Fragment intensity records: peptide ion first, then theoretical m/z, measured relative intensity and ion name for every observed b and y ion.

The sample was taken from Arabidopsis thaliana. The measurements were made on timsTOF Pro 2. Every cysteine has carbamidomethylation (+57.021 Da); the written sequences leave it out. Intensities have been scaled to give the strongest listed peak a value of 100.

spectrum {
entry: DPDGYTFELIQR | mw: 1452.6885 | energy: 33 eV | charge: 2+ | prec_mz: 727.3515
              mass Relative intensity                Ion
========================================================
           328.114                 78                 b3
           385.135                 54                 b4
           529.346                 56                 y4
           548.199                 84                 b5
           649.246                 79                 b6
           658.388                 55                 y5
           796.315                 32                 b7
           906.504                100                 y7
          1069.568                 86                 y8
}

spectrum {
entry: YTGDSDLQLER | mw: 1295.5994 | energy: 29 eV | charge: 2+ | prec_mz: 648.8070
              mass Relative intensity                Ion
========================================================
           265.118                 32                 b2
           304.162                 32                 y2
           417.246                 39                 y3
           437.167                 44                 b4
           545.304                 31                 y4
           639.226                 16                 b6
           658.388                 31                 y5
           752.310                 17                 b7
           773.415                 15                 y6
           860.447                 33                 y7
           975.474                 42                 y8
          1032.496                100                 y9
          1133.543                 17                y10
}

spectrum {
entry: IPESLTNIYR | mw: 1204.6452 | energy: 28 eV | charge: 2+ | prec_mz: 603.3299
              mass Relative intensity                Ion
========================================================
           338.182                 65                 y2
           540.303                 31                 b5
           565.309                 85                 y4
           666.357                 63                 y5
           779.441                100                 y6
           866.473                 46                 y7
           868.477                 37                 b8
           995.516                 12                 y8
          1031.541                 28                 b9
          1092.568                 36                 y9
}

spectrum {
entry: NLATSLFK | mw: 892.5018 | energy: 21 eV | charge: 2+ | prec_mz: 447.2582
              mass Relative intensity                Ion
========================================================
           228.134                 63                 b2
           294.181                 65                 y2
           400.219                100                 b4
           407.265                 96                 y3
           494.297                 26                 y4
           595.345                 53                 y5
           666.382                 90                 y6
           779.466                 55                 y7
}

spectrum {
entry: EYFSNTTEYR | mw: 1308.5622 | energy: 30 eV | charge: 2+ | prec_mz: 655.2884
              mass Relative intensity                Ion
========================================================
           293.113                100                 b2
           440.182                 89                 b3
           527.214                 64                 b4
           669.320                 90                 y5
           783.363                 17                 y6
           870.395                 54                 y7
}